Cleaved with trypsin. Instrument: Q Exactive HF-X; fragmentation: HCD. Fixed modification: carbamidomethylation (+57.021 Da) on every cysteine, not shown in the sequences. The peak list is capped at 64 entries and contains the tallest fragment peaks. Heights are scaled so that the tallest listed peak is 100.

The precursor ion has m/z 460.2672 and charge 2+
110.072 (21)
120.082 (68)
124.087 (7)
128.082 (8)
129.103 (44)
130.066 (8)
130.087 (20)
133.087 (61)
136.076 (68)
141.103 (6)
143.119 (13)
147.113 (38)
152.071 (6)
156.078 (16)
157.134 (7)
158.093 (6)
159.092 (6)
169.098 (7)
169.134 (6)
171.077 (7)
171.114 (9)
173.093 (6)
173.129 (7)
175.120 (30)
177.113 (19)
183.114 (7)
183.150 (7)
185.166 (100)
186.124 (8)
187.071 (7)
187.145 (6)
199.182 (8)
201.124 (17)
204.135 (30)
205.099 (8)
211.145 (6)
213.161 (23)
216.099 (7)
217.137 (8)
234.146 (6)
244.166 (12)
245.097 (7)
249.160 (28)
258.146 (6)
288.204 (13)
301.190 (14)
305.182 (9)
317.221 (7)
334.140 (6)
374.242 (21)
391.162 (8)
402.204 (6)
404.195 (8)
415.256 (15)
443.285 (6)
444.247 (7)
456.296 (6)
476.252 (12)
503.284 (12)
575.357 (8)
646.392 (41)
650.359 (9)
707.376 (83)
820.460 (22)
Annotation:
- y1 +K, 147.113
- y2 +G, 204.135
- y3 +L, 317.221
- y4 +G, 374.242
- y5 +E, 503.284
- y6 +F, 650.359
- y7 +G, 707.376
- y8 +L, 820.460
- b2 +VL, 213.161
- y1-H2O, 129.103
- y1-NH3, 130.087
- y2-H2O, 186.124
- a2, 185.166
- int GFE, 334.140
- int GFEG, 391.162
- imm. F, 120.082
Candidates, best first:
  VLGFEGLGK, probability 0.99
Modifications: none
Chemical formula: C43H70N10O12
Calculated mass: 918.5175 Da
Precursor mass error: +2.6 ppm
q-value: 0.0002
Neutral mass: 918.520 Da